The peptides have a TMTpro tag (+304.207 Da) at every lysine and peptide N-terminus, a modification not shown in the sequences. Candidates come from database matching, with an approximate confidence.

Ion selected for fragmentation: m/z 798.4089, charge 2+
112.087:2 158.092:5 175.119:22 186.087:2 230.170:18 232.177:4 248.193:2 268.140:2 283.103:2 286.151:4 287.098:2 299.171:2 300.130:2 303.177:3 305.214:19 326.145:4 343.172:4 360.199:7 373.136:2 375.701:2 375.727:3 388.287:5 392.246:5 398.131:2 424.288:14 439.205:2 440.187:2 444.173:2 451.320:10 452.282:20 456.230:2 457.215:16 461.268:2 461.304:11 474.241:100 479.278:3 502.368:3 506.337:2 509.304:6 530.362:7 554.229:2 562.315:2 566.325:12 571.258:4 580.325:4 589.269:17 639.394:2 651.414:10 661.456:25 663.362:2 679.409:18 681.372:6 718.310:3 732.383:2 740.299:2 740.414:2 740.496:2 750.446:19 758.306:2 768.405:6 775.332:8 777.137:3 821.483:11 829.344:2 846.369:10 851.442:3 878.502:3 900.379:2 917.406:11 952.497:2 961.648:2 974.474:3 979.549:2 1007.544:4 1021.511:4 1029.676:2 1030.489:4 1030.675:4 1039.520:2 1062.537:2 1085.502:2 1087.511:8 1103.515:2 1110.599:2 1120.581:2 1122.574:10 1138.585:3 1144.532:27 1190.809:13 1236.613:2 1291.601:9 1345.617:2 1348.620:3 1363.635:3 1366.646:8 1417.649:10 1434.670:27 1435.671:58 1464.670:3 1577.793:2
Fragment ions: y4 474.24; y12 1144.53; y1 175.12; b1 452.28; tag ion 305.21; b5 750.45; b4 679.41; y5 589.27; y4-NH3 457.22; a1 424.29; b3 566.33; b6 821.48; y9 917.41; y8 846.37; b9 1122.57; a4 651.41; y7 775.33; y11 1087.51; y3 360.20; b2 509.30; y1-NH3 158.09; b8 1007.54; y10 1030.49; y5-H2O 571.26; y3-NH3 343.17; y2-NH3 286.15; b7 878.50; y2 303.18; y6 718.31; y7-NH3 758.31; y9-NH3 900.38; b10 1236.61; int GQ 186.09; imm R-NH3 112.09; y8-NH3 829.34; y4-H2O 456.23; int GGLA 299.17; a8 979.55; int NGQ 300.13; int DNG 287.10; int AGED 373.14
Candidate sequences:
1. FGGLAAGEDNGQR: almost certain
Theoretical neutral mass: 1594.8024 Da
Precursor mass error: +0.5 ppm
Share of listed intensity explained: 57%
Protein: Alkyldihydroxyacetonephosphate synthase, peroxisomal (Agps, Q8C0I1)
Neutral mass: 1594.803 Da

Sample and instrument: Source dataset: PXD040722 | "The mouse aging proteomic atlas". Organism of origin: Mus musculus. Recorded for this sample: strain: C57BL/6J; genotype: wild type; mixed in run: ages 6, 15, 24 and 30 months. The protease used was trypsin. What were the spectra measured on? Orbitrap Fusion Lumos.